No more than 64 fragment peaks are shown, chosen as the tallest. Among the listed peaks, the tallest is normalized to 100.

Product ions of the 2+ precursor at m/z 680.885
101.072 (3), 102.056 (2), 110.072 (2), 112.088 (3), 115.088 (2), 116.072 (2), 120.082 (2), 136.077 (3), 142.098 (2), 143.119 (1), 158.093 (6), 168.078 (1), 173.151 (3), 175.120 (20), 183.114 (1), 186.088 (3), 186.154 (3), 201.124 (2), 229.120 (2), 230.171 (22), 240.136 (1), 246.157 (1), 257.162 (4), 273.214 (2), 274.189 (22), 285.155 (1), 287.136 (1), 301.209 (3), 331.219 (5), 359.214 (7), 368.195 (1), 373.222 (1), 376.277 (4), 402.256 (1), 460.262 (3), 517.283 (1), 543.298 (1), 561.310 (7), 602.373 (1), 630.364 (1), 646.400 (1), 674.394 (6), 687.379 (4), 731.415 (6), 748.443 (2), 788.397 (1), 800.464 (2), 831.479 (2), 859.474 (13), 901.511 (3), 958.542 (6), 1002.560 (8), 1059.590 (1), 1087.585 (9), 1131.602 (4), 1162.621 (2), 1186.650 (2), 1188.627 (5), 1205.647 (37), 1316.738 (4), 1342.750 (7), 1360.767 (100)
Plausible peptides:
* (+229.16)-ETTIGQVEVR: near certain, 99%
PTMs: a TMT 6/10/11-plex tag on the N-terminus
Chemical formula: C55[13C]4H102N15[15N]O20
Theoretical neutral mass: 1359.7561 Da
Intensity explained: 71%
Bond coverage: 9 of 9
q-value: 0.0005
Taxon: Cupriavidus necator
Measured neutral mass: 1359.755 Da
Order not shown by the fragments: none
Fragment matches:
101.072 3 immonium Q
102.056 2 immonium E
110.072 2 unassigned
112.088 3 immonium R-NH3
115.088 2 unassigned
116.072 2 unassigned
120.082 2 unassigned
136.077 3 unassigned
142.098 2 unassigned
143.119 1 unassigned
158.093 6 y1-NH3
168.078 1 unassigned
173.151 3 unassigned
175.120 20 y1
183.114 1 unassigned
186.088 3 unassigned
186.154 3 unassigned
201.124 2 unassigned
229.120 2 unassigned
230.171 22 intact tag
240.136 1 unassigned
246.157 1 unassigned
257.162 4 y2-NH3
273.214 2 unassigned
274.189 22 y2
285.155 1 internal GQV
287.136 1 unassigned
301.209 3 unassigned
331.219 5 a1
359.214 7 b1
368.195 1 unassigned
373.222 1 unassigned
376.277 4 unassigned
402.256 1 unassigned
460.262 3 b2
517.283 1 unassigned
543.298 1 b3-H2O
561.310 7 b3
602.373 1 unassigned
630.364 1 y5
646.400 1 a4
674.394 6 b4
687.379 4 y6
731.415 6 b5
748.443 2 unassigned
788.397 1 unassigned
800.464 2 y7
831.479 2 a6
859.474 13 b6
901.511 3 y8
958.542 6 b7
1002.560 8 y9
1059.590 1 a8
1087.585 9 b8
1131.602 4 unassigned
1162.621 2 unassigned
1186.650 2 b9
1188.627 5 unassigned
1205.647 37 unassigned
1316.738 4 unassigned
1342.750 7 unassigned
1360.767 100 prec

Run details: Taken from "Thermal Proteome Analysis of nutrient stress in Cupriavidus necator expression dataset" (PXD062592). This one is from Cupriavidus necator H16. Sample details: strain: H16; material: cells. enzyme=trypsin. The mass spectrometer used for acquisition was Q Exactive. These are deconvoluted peaks, so an ion of higher charge, the precursor included, can appear at its 1+ m/z.